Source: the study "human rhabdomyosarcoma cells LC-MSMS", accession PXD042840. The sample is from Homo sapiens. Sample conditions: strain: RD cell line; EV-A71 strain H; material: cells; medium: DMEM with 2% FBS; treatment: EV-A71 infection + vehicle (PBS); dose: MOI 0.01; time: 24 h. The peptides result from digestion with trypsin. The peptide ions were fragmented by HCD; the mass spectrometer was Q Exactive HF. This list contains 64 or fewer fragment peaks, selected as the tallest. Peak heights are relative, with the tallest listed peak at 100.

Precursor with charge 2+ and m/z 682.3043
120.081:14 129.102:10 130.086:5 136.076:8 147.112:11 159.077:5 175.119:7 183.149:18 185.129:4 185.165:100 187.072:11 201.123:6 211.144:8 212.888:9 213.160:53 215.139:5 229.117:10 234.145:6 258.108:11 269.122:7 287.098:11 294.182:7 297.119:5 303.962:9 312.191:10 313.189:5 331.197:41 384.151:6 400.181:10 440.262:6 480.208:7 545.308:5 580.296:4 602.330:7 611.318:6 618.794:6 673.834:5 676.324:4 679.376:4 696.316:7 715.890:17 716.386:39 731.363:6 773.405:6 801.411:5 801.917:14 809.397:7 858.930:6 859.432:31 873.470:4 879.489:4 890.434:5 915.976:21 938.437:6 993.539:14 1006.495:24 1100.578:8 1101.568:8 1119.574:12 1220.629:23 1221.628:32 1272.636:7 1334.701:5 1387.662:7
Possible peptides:
* (-17.03)-QNAEELQDFMR (0.90)
Modifications: cyclisation to pyroglutamate on the N-terminus | Formula: C57H86N16O21S | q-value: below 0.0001 | Organism: Homo sapiens | Precursor neutral mass: 1362.594 Da | Order not shown by the fragments: Q1-A3, Q7-M10
Fragment matches: imm F at 120.081; y1 at 175.119; y6 at 809.397; y5 at 696.316; a3 at 269.122; y7 at 938.437; b3 at 297.119